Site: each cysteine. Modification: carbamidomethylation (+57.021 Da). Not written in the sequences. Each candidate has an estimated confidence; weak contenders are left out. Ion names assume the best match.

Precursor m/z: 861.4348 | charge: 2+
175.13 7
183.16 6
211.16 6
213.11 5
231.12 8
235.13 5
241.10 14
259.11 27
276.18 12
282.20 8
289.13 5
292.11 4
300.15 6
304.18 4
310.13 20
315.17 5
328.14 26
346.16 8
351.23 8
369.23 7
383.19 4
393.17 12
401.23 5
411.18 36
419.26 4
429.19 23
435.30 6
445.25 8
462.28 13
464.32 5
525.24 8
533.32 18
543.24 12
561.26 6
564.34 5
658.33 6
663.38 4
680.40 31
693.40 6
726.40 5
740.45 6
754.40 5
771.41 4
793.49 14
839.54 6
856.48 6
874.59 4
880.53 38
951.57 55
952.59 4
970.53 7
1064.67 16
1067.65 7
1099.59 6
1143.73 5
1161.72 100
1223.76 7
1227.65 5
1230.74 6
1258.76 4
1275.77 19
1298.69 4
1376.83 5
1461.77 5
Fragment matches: 175.13: y1 | 276.18: y2 | 462.28: y3 | 680.40: y5 | 793.49: y6 | 880.53: y7 | 951.57: y8 | 1064.67: y9 | 1161.72: y10 | 1275.77: y11 | 1376.83: y12 | 259.11: b2 | 346.16: b3 | 561.26: b5 | 658.33: b6 | 771.41: b7 | 445.25: y3-NH3 | 663.38: y5-NH3 | 1143.73: y10-H2O | 1258.76: y11-NH3 | 241.10: b2-H2O | 328.14: b3-H2O | 429.19: b4-H2O | 543.24: b5-H2O | 754.40: b7-NH3 | 231.12: a2 | 419.26: a4 | 533.32: y4 or a5 | 952.59: y8 iso1
Putative peptide: (me2)-ETSTNPIASIFAWTR, probable, 90%
Error: -13.6 ppm
Protein: Isocitrate dehydrogenase [NADP] (IDH1, A0A671YFF8)
Location: 329-343
Protein's organism: Sparus aurata

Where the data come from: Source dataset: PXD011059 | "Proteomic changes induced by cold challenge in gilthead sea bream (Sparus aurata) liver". The sample is from Sparus aurata. Sample details: material: liver (pool of three fish); time: t2 (end of 4-week cold maintenance at 11 °C); medium: experimental feed formulation; setting: recirculating aquaculture system tanks; extract: urea/thiourea/CHAPS protein extract, filter-aided tryptic digest. Digestion enzyme: trypsin. Spectra were acquired on Q-Tof Ultima. Fragment tolerance: 0.5 m/z.